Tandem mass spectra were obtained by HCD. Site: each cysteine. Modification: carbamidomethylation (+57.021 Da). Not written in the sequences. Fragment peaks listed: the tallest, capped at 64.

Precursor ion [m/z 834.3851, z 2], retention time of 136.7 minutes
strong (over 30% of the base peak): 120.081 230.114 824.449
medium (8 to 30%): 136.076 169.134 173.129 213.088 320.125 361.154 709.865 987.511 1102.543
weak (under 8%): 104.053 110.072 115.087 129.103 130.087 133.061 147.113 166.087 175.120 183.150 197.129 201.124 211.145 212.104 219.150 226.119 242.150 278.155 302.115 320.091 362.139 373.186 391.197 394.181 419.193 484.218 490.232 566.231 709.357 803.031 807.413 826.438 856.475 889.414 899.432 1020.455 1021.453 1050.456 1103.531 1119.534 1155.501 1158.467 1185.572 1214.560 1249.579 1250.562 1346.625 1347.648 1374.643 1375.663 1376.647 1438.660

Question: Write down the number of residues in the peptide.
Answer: A total of 14 residues.

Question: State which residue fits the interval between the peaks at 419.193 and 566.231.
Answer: They sit 147.038 apart, and that matches methionine (M) with oxidation (residue mass 147.035).

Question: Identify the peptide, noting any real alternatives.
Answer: {"GDFVM[Oxidation]DYPRPIMPN": 0.99}

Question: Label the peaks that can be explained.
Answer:
  104.05 imm M
  120.08 imm F
  133.06 y1+
  136.08 imm Y
  183.15 int PI-CO
  211.15 int PI
  212.10 y2-H2O+
  213.09 y2-NH3+
  230.11 y2+
  302.12 b3-H2O+
  320.13 b3+
  361.15 y3+
  362.14 int VM[Oxidation]D
  391.20 a4+
  394.18 int FVM[Oxidation]
  419.19 b4+
  566.23 b5+
  807.41 y7-NH3+
  824.45 y7+
  987.51 y8+
  1102.54 y9+
  1185.57 y10-CH4SO+
  1249.58 y10+
  1438.66 b12+

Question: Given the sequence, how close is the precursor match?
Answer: Calc. m/z 834.3815, error +4.4 ppm.

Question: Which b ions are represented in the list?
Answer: b3, b4, b5 and b12.